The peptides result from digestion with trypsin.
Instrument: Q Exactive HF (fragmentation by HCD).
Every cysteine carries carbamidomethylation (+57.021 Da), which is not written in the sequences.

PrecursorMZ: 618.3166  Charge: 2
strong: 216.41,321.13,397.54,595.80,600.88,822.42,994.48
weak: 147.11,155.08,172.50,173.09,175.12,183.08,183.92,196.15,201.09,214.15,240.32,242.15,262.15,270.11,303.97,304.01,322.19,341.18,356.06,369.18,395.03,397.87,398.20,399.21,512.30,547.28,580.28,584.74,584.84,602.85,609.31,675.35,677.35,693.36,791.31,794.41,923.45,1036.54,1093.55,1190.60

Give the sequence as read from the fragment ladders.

The precursor has m/z 618.3166 and charge 2+, which gives a neutral mass of 1234.619 Da.

Reading the y ions from the C-terminus, with water plus a proton (19.018) as the start:
y1 175.12: +156.10 = R
y2 322.19: +147.07 = F
y4 580.28: +258.09 = possibly E + E
y5 693.36: +113.08 = L/I
y6 794.41: +101.05 = T
y7 923.45: +129.04 = E
y8 994.48: +71.03 = A
Whole peptide (MH+) minus the last y ion: 241.15 = possibly L/I + Q (order not shown)

Sequence with mass gaps: [gap 241.15]AETL[gap 258.09]FR. Any L could be I.

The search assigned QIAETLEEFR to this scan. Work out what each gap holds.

QI accounts for the 241.15 gap (calc. 241.143).
EE accounts for the 258.09 gap (calc. 258.085).
Its calculated mass is 1234.619 Da, and the precursor gives 1234.619.

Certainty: 0.99
Fragment assignments: 175.12 y1+ | 214.15 a2+ | 242.15 b2+ | 322.19 y2+ | 580.28 y4+ | 609.31 precursor-H2O++ | 675.35 y5-H2O+ | 693.36 y5+ | 794.41 y6+ | 923.45 y7+ | 994.48 y8+